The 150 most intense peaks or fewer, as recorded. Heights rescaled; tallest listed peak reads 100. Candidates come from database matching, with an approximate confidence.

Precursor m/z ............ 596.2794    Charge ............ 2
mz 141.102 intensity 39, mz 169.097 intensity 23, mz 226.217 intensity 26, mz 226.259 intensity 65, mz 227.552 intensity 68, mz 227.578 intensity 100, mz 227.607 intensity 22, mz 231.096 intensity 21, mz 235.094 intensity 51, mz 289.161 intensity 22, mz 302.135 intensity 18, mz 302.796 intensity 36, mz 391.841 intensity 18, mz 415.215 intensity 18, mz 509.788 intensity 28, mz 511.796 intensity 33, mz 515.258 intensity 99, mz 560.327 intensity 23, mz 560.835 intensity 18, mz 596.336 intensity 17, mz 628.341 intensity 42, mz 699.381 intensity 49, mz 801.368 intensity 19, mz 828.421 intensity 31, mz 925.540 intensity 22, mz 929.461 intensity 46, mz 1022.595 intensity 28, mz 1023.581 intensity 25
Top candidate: C[Methylthio]LTEALPENR (confidence 0.99)
Modified residues: methylthio (MMTS) blocking on C1; Theoretical neutral mass: 1190.5424 Da; Error: +1.6 ppm; Bonds covered: 6 of 9; Taxon: Homo sapiens; Order not shown by the fragments: C1-L2, P7-E8, N9-R10
Matched peaks:
289.161 → y(2)
515.258 → y(4)
628.341 → y(5)
699.381 → y(6)
828.421 → y(7)
929.461 → y(8)
235.094 → a(2)
302.135 → int TEA

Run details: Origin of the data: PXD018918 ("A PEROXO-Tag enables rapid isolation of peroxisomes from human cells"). Organism: Homo sapiens. Recorded for this sample: strain: HEK293T; material: whole-cell lysate; extract: none (whole-cell digest); pool: Control-PEROXO and HA-PEROXO cells combined, high pH fractionated. Peptides were produced with trypsin as the protease. Mass spectrometer: Q Exactive HF-X.